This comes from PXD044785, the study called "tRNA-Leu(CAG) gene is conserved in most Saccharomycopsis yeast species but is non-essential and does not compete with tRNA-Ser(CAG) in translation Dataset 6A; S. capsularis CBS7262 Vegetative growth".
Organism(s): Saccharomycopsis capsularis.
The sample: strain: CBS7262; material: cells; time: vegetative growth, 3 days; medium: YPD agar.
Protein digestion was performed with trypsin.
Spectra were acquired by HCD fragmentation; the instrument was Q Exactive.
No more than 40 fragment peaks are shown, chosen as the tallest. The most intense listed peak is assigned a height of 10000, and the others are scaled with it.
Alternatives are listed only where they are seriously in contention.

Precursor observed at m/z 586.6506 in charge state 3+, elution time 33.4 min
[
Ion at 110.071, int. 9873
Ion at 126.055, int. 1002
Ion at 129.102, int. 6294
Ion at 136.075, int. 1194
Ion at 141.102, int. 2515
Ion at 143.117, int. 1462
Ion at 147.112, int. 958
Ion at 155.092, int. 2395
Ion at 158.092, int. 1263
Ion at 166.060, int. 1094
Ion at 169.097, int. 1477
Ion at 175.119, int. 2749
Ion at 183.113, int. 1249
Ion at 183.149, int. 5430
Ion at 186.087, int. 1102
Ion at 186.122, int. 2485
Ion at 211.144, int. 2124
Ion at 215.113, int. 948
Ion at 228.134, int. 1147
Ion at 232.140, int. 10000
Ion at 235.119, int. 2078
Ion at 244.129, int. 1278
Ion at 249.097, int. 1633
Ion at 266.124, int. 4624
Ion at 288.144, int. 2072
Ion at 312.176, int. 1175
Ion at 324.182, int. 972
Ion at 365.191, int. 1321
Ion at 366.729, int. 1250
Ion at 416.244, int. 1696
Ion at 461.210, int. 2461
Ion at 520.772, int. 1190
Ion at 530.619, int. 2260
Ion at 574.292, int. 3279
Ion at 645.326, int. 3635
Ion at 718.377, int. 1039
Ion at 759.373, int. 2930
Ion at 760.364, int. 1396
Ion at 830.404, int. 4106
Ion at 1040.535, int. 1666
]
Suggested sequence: APHQVGKPIANAINDGR
Match confidence: 99%
Calculated mass: 1756.9333 Da
Precursor error: -1.9 ppm
Intensity explained: 75%
Cleavages seen: 9 of 16
Protein match: Acetyl-CoA hydrolase (DASC09_051350, A0AAV5QSB4)
Protein positions: 92-108
What each peak is: 175.119 (y1), 232.140 (y2), 461.210 (y4), 574.292 (y5), 645.326 (y6), 759.373 (y7), 830.404 (y8), 1040.535 (y10), 520.772 (y10(2+)), 530.619 (y15(3+)), 169.097 (b2), 158.092 (y1-17), 215.113 (y2-17), 718.377 (y14-17(2+)), 288.144 (b3-18), 141.102 (a2), 183.149 (PI-28 internal), 186.087 (AN internal), 186.122 (GK internal), 211.144 (PI internal), 228.134 (QV internal), 235.119 (PH internal), 266.124 (HQ internal), 365.191 (HQV internal), 110.071 (immonium H)